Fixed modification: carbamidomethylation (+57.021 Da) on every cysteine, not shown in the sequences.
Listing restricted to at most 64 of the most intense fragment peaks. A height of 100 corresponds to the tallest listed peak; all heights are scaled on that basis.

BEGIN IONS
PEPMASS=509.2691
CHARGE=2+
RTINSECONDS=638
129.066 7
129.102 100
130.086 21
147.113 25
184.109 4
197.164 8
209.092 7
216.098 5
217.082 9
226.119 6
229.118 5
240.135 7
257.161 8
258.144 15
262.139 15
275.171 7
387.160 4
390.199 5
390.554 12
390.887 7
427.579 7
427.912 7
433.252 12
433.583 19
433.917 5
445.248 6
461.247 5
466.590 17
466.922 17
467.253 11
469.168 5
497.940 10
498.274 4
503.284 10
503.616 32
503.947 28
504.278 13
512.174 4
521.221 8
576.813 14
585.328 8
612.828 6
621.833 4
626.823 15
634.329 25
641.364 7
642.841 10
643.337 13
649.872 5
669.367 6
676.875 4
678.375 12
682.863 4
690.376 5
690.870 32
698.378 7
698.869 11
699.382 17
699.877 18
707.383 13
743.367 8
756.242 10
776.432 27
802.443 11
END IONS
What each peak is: 147.113: y1+; 275.171: y2+; 390.199: y3+; 503.284: y4+; 802.443: y7+; 216.098: b2+; 387.160: b4+; 743.367: b7+; 129.102: y1-H2O+; 130.086: y1-NH3+; 257.161: y2-H2O+; 258.144: y2-NH3+
Interpretation: TNGNKLDQK
Confidence: 90%
Modified residues: none | Chemical formula: C41H72N14O16 | Theoretical neutral mass: 1016.5251 Da | Precursor error: -1.4 ppm | Share of listed intensity explained: 28% | Bond coverage: 6 of 8 | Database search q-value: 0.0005 | Protein: Histone deacetylase complex subunit SAP30 homolog (LOC113508515, A0A7E5X2H6) | Position in protein: 164-172

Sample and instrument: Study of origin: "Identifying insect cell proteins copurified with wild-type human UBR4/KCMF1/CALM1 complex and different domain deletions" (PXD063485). Organism of origin: Trichoplusia ni. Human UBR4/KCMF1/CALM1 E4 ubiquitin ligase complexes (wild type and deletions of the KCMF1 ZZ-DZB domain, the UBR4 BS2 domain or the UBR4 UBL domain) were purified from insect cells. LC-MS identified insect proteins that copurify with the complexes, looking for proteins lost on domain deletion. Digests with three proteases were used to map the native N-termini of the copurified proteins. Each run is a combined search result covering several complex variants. Experimental condition: strain: High Five cells; material: purified recombinant human UBR4/KCMF1/CALM1 complex with copurified insect proteins; extract: HisTrap affinity and size-exclusion purification. Digestion: trypsin. Instrument used: Orbitrap Exploris 480. Fragmentation used: HCD.